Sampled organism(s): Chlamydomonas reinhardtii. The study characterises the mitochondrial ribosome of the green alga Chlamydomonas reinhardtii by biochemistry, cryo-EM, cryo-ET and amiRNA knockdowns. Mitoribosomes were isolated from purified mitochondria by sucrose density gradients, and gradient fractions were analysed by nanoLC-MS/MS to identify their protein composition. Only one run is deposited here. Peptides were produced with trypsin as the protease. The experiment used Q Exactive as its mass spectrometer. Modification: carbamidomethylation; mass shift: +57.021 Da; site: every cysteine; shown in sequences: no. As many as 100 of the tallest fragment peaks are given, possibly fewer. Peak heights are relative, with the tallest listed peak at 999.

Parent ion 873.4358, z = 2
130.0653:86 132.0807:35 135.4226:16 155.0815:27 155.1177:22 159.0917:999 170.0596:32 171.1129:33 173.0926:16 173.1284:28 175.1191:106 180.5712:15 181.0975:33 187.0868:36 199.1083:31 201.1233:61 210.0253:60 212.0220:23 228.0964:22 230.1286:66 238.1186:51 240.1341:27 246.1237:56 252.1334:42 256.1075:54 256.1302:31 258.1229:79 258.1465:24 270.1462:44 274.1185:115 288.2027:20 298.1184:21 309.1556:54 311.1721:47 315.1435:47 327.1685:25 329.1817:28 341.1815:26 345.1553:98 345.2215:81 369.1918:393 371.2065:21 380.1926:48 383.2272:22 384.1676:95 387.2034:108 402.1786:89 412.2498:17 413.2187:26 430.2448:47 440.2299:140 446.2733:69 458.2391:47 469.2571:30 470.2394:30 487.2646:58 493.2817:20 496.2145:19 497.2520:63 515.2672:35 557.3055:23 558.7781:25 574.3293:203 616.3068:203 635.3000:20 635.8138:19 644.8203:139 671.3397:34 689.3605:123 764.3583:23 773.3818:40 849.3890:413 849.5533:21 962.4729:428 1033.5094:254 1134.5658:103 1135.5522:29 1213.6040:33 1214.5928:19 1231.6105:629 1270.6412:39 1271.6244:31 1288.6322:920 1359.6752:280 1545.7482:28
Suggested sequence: LSWAGPTALCDQTGLR, secure, 99%
Monoisotopic mass: 1744.8567 Da; Precursor error: +0.2 ppm; Share of listed intensity explained: 87%; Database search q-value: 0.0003; Residues whose order the peaks leave open: L1-S2
Assignments: [(159.0917, "imm(W)"), (1288.6322, "y(12)"), (1231.6105, "y(11)"), (962.4729, "y(8)"), (849.3890, "y(7)"), (369.1918, "b(3)-H2O"), (1359.6752, "y(13)"), (1033.5094, "y(9)"), (616.3068, "y(11)++"), (574.3293, "y(5)"), (440.2299, "b(4)-H2O"), (644.8203, "y(12)++"), (689.3605, "y(6)"), (274.1185, "internal SW"), (387.2034, "b(3)"), (175.1191, "y(1)"), (1134.5658, "y(10)"), (345.1553, "internal SWA"), (402.1786, "internal SWAG"), (345.2215, "y(3)"), (258.1229, "internal WA"), (446.2733, "y(4)"), (230.1286, "internal WA-CO"), (497.2520, "b(5)-H2O"), (201.1233, "b(2)"), (487.2646, "a(5)"), (246.1237, "internal SW-CO"), (256.1075, "internal SW-H2O"), (238.1186, "internal GPT-H2O"), (430.2448, "a(4)"), (458.2391, "b(4)"), (315.1435, "internal WAG"), (270.1462, "internal PTA"), (252.1334, "internal PTA-H2O"), (773.3818, "y(14)++"), (515.2672, "b(5)"), (671.3397, "y(6)-H2O"), (181.0975, "internal PT-H2O"), (1213.6040, "y(11)-H2O"), (171.1129, "internal GL"), (256.1302, "internal GPT"), (199.1083, "internal PT"), (173.1284, "a(2)"), (1545.7482, "y(14)"), (155.0815, "internal GP"), (327.1685, "internal AGPT"), (558.7781, "y(10)-H2O++"), (557.3055, "y(5)-NH3"), (383.2272, "internal PTAL"), (288.2027, "y(2)"), (1214.5928, "y(11)-NH3"), (635.8138, "y(12)-H2O++"), (173.0926, "internal TA")]